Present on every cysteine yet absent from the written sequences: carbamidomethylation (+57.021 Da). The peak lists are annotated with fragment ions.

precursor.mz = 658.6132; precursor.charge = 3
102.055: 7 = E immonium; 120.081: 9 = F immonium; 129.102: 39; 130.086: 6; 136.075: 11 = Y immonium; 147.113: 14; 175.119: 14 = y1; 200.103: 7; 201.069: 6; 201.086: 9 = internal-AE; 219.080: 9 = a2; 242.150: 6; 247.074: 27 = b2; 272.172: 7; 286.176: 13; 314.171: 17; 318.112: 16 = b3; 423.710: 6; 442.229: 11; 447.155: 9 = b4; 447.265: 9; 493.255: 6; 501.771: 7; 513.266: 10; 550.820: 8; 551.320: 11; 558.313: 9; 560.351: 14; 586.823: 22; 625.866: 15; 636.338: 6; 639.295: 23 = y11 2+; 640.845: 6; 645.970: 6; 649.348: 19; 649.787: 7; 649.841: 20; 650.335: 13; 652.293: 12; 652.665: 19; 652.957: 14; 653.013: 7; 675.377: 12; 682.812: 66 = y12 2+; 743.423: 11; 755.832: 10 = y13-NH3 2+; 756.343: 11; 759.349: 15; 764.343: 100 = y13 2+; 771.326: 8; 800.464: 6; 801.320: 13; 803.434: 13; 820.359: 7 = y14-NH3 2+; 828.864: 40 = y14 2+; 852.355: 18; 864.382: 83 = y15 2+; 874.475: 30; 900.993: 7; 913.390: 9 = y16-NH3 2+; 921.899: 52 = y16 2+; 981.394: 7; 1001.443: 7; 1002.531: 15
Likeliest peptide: MDAEYSGNEFPRSEGER, high

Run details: Sample details: run type: standard. Fragmentation used: HCD. Material: synthetic peptides.